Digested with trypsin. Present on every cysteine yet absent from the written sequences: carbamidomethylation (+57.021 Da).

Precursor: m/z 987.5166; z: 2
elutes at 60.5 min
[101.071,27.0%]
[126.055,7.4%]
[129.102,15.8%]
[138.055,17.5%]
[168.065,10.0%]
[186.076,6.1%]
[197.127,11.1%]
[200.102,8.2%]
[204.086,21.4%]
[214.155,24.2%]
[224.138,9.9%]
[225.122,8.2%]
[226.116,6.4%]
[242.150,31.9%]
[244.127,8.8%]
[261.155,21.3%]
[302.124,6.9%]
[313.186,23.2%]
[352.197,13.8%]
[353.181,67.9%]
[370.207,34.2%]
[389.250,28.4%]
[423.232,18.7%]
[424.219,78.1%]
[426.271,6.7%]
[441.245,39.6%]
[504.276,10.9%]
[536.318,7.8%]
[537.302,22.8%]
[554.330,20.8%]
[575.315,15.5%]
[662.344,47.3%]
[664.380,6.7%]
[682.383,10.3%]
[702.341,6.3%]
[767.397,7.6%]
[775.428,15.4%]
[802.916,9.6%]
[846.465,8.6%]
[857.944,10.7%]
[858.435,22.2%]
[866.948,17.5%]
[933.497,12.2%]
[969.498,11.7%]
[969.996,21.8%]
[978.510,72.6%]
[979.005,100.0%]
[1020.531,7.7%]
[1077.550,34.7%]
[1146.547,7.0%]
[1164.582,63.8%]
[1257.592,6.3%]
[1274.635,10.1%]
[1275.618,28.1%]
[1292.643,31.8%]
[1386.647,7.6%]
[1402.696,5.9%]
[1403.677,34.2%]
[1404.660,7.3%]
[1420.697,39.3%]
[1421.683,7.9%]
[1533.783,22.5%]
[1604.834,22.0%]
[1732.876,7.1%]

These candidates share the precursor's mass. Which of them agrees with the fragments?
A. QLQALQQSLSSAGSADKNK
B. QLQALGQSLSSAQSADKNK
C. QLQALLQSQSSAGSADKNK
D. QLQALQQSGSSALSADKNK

Option D, QLQALQQSGSSALSADKNK.

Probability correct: 99%
Interpreted peaks: a1 (101.07); y1-H2O (129.10); internal QA (200.10); a2 (214.16); b2-H2O (224.14); b2-NH3 (225.12); b2 (242.15); y2-NH3 (244.13); y2 (261.16); internal LQA (313.19); b3-H2O (352.20); b3-NH3 (353.18); b3 (370.21); y3 (389.25); b4-H2O (423.23); b4-NH3 (424.22); internal LQAL (426.27); b4 (441.25); y4 (504.28); b5-H2O (536.32); b5-NH3 (537.30); b5 (554.33); y5 (575.32); y6 (662.34); b6-H2O (664.38); b6 (682.38); y14-NH3++ (702.34); y15++ (767.40); y7 (775.43); y16++ (802.92); y8 (846.47); y17-H2O++ (857.94); y17-NH3++ (858.44); y17++ (866.95); y9 (933.50); precursor-H2O++ (978.51); precursor-NH3++ (979.01); y10 (1020.53); y11 (1077.55); y12 (1164.58); y13-H2O (1274.64); y13-NH3 (1275.62); y13 (1292.64); y14-H2O (1402.70); y14-NH3 (1403.68); y14 (1420.70); y15 (1533.78); y16 (1604.83); y17 (1732.88)